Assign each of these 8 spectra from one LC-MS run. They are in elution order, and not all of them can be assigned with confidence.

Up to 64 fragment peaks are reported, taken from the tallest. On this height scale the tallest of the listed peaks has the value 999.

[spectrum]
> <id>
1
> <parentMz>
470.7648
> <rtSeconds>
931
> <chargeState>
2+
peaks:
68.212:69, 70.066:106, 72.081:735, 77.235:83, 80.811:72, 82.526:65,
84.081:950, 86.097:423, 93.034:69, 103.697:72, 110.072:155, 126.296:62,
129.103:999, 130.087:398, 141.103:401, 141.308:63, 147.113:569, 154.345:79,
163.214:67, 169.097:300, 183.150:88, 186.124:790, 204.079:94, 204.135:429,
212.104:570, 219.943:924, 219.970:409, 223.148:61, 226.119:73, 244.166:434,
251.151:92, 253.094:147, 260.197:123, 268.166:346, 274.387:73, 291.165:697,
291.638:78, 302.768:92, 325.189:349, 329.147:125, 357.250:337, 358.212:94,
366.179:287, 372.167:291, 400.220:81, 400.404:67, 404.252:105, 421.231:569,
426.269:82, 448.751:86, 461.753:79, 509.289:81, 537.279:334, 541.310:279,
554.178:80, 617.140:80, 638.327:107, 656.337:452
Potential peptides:
  VK(+57.02)DHISGK	0.70
Marked peaks:
72.081: V immonium
84.081: K-NH3 immonium
86.097: L/I immonium
110.072: H immonium
129.103: y1-H2O
130.087: y1-NH3
147.113: y1
186.124: y2-H2O
204.135: y2
268.166: b2-NH3
291.165: y3
366.179: DHI internal
400.220: b3
404.252: y4
421.231: y7²⁺
537.279: b4
541.310: y5
638.327: y6-H2O
656.337: y6

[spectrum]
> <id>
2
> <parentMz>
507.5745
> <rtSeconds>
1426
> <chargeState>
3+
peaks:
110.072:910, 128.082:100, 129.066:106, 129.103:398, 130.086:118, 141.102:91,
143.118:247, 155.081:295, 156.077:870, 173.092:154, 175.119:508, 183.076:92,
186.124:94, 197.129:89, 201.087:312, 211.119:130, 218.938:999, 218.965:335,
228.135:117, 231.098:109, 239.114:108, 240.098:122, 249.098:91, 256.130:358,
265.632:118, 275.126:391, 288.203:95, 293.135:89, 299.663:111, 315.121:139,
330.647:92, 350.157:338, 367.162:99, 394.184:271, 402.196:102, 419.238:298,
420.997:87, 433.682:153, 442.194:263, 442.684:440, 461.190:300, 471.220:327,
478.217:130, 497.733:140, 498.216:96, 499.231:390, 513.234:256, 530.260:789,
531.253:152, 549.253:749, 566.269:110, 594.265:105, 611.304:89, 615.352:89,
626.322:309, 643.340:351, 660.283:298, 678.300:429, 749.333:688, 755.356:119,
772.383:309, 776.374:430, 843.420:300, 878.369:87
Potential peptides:
  SK(+57.02)EQLEAEAQGHH	0.40
  (+57.02)-SKEQLEAEAQGHH	0.35
Localization is not certain.
Marked peaks, assuming the first:
110.072: H immonium
156.077: y1
173.092: EA-CO internal
183.076: EA-H2O internal
201.087: EA internal
231.098: y4-NH3²⁺
256.130: b2-NH3
265.632: b4²⁺
275.126: y5²⁺
293.135: y2
330.647: y6-H2O²⁺
350.157: y3
394.184: AQGH internal
402.196: b3
461.190: y4-NH3
478.217: y4
513.234: b4-NH3
530.260: b4
549.253: y5
626.322: b5-NH3
643.340: b5
660.283: y6-H2O
678.300: y6
749.333: y7
755.356: b6-NH3
772.383: b6
843.420: b7
878.369: y8

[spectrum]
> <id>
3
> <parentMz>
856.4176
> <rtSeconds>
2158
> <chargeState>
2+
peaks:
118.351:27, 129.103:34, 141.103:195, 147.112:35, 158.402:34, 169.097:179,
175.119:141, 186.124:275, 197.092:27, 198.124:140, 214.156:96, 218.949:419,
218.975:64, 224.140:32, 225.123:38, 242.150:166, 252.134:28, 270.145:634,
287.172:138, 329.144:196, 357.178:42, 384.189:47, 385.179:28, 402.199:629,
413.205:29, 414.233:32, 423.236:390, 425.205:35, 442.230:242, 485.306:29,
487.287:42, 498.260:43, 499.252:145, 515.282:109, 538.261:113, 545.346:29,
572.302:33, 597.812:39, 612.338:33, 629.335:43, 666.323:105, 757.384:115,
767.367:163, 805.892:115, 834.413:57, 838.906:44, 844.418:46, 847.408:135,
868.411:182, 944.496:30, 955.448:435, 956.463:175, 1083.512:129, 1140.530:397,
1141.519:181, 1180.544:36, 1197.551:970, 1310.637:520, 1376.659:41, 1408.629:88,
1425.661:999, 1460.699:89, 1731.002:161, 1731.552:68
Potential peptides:
  TK(+57.02)DLGGQSTTQDFTR	0.75
Marked peaks:
175.119: y1
270.145: b2-NH3
287.172: b2
384.189: b3-H2O
402.199: b3
414.233: K(+57.02)DL internal
423.236: y3
487.287: a4
498.260: b4-NH3
515.282: b4
538.261: y4
572.302: b5
666.323: y5
757.384: b7
767.367: y6
805.892: y14²⁺
844.418: b8
847.408: precursor-H2O²⁺
868.411: y7
955.448: y8
1083.512: y9
1140.530: y10
1197.551: y11
1310.637: y12
1408.629: y13-NH3
1425.661: y13

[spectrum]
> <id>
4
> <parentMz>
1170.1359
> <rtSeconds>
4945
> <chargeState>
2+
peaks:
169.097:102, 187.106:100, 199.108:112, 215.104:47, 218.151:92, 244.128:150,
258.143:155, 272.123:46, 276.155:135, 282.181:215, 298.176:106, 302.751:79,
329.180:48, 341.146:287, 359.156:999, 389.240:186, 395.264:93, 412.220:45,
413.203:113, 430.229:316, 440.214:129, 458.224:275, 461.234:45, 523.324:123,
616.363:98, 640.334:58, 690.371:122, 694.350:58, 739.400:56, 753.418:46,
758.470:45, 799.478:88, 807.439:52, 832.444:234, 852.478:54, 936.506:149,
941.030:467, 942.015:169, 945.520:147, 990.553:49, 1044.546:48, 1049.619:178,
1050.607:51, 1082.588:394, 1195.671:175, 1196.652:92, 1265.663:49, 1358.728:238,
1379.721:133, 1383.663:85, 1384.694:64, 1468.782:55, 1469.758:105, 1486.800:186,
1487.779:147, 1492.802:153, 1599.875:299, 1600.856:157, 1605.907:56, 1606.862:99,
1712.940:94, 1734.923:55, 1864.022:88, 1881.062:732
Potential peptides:
  SGVDVPALLQYIHLSENIIEK picked at isotope +1	0.99
Calculated monoisotopic mass: 2337.2580 Da; Cleavages seen: 14 of 20; Residues whose order the peaks leave open: S1-V3, P6-A7, S15-E16, N17-I18, E20-K21
Marked peaks:
169.097: PA internal
187.106: VD-CO internal
215.104: VD internal
244.128: b3
258.143: y2-H2O
272.123: GVD internal
276.155: y2
282.181: PAL internal
341.146: b4-H2O
359.156: b4
389.240: y3
395.264: PALL internal
430.229: a5
440.214: b5-H2O
458.224: b5
523.324: PALLQ internal
616.363: y5
739.400: b8
832.444: y7
852.478: b9
941.030: y16²⁺
945.520: y8
990.553: y17²⁺
1082.588: y9
1195.671: y10
1358.728: y11
1468.782: y12-H2O
1469.758: y12-NH3
1486.800: y12
1599.875: y13
1712.940: y14
1864.022: y16-NH3
1881.062: y16

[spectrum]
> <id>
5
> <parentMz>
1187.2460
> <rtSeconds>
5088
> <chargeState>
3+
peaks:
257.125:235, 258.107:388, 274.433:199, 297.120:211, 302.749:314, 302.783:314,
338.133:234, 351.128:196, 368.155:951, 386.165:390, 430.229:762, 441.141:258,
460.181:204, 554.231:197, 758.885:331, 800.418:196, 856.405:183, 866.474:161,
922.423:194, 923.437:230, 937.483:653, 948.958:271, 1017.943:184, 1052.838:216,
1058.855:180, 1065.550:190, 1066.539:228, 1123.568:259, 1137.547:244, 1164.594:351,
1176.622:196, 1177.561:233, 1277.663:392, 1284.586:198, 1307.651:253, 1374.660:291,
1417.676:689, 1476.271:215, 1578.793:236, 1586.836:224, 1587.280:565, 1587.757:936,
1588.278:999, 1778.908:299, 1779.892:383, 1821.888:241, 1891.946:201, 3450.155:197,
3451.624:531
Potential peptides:
  EQQPELSDEDQQLQEELELLVQHLQEPDAK picked at isotope +1	0.90
Calculated monoisotopic mass: 3557.7009 Da; Cleavages seen: 9 of 29; Residues whose order the peaks leave open: E1-Q2, P4-L6, S7-L19, L24-E26, P27-K30
Marked peaks:
258.107: b2
368.155: b3-H2O
386.165: b3
430.229: y4
800.418: y7
937.483: y8
1065.550: y9
1164.594: y10
1277.663: y11
1307.651: y22-H2O²⁺
1417.676: y24²⁺
1578.793: y27-NH3²⁺
1587.280: y27²⁺

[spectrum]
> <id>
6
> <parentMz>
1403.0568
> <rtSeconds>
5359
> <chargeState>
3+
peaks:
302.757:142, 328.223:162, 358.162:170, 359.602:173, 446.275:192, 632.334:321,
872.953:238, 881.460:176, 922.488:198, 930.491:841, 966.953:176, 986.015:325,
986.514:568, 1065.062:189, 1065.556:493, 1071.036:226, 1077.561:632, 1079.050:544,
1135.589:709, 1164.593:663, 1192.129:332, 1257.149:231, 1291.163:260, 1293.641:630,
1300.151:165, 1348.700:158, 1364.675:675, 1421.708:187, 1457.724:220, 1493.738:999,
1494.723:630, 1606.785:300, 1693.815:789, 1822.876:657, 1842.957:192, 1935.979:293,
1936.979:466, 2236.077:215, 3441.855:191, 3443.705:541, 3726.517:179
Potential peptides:
  IITIEDVQVLSHHEEVQWLLESIEAESFGQIGESALR picked at isotope +2	0.90
Calculated monoisotopic mass: 4204.1328 Da; Cleavages seen: 16 of 36; Residues whose order the peaks leave open: I1-T3, I4-V16, G29-I31, G32-E33, S34-R37
Marked peaks:
328.223: b3
358.162: IED internal
446.275: y4
632.334: y6
930.491: y9
986.015: b17²⁺
986.514: b17²⁺ 13C
1077.561: y10
1079.050: b18²⁺
1135.589: b19²⁺
1164.593: y11
1192.129: b20²⁺
1291.163: b22-H2O²⁺
1293.641: y12
1300.151: b22²⁺
1364.675: y13
1493.738: y14
1606.785: y15
1693.815: y16
1822.876: y17
1842.957: b16
1935.979: y18
1936.979: y18 13C
3443.705: b30-NH3

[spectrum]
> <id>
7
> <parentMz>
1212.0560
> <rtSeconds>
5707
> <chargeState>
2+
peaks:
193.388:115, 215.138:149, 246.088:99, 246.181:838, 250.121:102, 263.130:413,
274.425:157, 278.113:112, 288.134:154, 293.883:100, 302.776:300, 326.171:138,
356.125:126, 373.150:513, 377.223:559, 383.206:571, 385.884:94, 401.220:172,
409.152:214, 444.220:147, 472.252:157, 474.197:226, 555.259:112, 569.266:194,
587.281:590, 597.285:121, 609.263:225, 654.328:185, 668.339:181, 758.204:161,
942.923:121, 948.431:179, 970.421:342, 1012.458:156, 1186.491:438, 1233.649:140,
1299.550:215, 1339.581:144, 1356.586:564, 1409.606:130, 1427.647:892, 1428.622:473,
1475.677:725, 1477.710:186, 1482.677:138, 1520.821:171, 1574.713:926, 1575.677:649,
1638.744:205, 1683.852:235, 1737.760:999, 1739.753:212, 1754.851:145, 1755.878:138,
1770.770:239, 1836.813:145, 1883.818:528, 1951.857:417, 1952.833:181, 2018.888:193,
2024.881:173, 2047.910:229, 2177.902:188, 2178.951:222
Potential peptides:
  LTWADVYFAGITDYMNYMVK with a sodium ion in place of a proton (+21.982 Da); the site is not settled	0.90
Marked peaks:
215.138: b2
246.088: MN internal
246.181: y2
278.113: NY internal
288.134: TW internal
373.150: WAD internal
377.223: y3
383.206: b3-H2O
401.220: b3
409.152: YMN internal
472.252: b4
474.197: TWAD internal
569.266: b5-H2O
587.281: b5
654.328: y5
668.339: b6-H2O
948.431: y7
1186.491: y9
1299.550: y10
1339.581: y11-NH3
1356.586: y11
1409.606: y12-H2O
1427.647: y12
1475.677: b13
1574.713: y13
1638.744: b14
1737.760: y14
1836.813: y15
1883.818: b16
1951.857: y16
2177.902: b18

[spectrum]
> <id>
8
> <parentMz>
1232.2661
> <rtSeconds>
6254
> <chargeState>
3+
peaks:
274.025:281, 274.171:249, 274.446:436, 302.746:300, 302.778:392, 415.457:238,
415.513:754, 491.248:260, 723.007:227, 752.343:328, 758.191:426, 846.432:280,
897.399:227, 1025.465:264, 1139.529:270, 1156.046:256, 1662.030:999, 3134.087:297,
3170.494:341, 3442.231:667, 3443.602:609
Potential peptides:
  QHFIGVLDIAGFEIFEYNGFEQLC(+57.02)INFTNEK picked at isotope +2	0.45
  QHFIGVLDIAGFEIFEYN(+0.98)GFEQLC(+57.02)INFTNEK picked at isotope +1	0.10
Deamidation and a 13C precursor both add about 1 Da.
Marked peaks, assuming the first:
491.248: y4
752.343: y6
1025.465: y8

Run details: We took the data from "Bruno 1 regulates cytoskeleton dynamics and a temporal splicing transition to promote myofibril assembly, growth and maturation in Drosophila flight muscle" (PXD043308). The sample derives from Drosophila melanogaster. Sample conditions: material: flight muscle. Digestion enzyme: trypsin. Acquisition: HCD on Q Exactive HF.